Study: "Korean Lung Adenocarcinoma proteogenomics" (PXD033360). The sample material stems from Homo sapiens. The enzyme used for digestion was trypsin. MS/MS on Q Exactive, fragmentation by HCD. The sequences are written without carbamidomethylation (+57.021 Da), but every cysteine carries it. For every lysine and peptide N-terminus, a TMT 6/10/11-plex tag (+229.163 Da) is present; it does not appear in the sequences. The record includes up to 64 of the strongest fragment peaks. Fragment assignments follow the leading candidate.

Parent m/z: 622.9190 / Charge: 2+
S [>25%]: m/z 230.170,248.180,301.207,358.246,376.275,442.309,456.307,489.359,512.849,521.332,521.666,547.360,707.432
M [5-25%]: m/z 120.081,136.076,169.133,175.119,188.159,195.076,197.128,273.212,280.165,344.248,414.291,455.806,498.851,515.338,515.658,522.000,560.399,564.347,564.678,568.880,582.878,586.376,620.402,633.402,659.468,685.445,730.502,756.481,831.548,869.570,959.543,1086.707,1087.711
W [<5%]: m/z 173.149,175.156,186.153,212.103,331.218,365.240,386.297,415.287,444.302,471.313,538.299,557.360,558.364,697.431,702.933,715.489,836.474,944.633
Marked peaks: {"230.17": "intact tag", "273.21": "a1+", "301.21": "b1+", "376.28": "y1+", "386.30": "a2+", "414.29": "b2+", "489.36": "y2+", "515.34": "b3+", "560.40": "y3+", "586.38": "b4+", "659.47": "y4+", "685.45": "b5+", "730.50": "y5+", "756.48": "b6+", "831.55": "y6+", "869.57": "b7+", "944.63": "y7+"}
Best hit: AITAVALK, 55%; ALTAVALK, 40%
I/L variants: identical fragment masses.